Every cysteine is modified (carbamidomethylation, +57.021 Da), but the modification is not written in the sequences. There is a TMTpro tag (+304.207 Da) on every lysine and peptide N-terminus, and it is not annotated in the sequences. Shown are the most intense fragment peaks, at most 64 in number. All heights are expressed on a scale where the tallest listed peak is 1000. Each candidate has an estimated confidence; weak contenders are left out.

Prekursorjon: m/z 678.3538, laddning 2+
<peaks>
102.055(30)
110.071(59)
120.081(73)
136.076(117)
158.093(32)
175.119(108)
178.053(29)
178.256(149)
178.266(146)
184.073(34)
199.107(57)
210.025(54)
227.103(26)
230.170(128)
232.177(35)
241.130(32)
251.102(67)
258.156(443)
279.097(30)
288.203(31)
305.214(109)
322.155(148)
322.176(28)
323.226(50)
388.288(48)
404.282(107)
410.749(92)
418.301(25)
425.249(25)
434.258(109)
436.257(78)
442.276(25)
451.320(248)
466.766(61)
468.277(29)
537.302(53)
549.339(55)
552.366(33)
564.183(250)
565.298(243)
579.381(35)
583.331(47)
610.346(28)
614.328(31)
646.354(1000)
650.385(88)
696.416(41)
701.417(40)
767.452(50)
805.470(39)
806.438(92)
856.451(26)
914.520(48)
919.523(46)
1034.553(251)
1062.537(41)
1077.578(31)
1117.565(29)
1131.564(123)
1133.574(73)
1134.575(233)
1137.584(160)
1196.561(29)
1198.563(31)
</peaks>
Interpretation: MLEQLDM(+15.99)R (90%)
Chemical formula: C50[13C]7H99N13[15N]2O18S2
Calculated monoisotopic mass: 1354.6909 Da
Precursor mass error: +1.5 ppm
Matched intensity: 42%
Cleavages seen: 6 of 7
Residues the ladder does not order: E3-Q4
Peak annotations:
175.119: y1 +R
322.155: y2 +M(+15.99)
436.257: b1 +M
549.339: b2 +L
806.438: b4 +EQ
919.523: b5 +L
1034.553: b6 +D
158.093: y1-NH3
258.156: y2-CH4SO
614.328: y5-CH4SO
856.451: y7-CH4SO
650.385: a3
646.354: parent-CH4SO(2+)
102.055: E immonium
305.214: tag ion

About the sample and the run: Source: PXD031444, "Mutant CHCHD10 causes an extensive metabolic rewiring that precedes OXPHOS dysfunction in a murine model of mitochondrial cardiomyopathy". The sample is from Mus musculus. The sample: material: heart. Enzyme used for proteolysis: trypsin. Instrument: Orbitrap Fusion Lumos; fragmentation: HCD.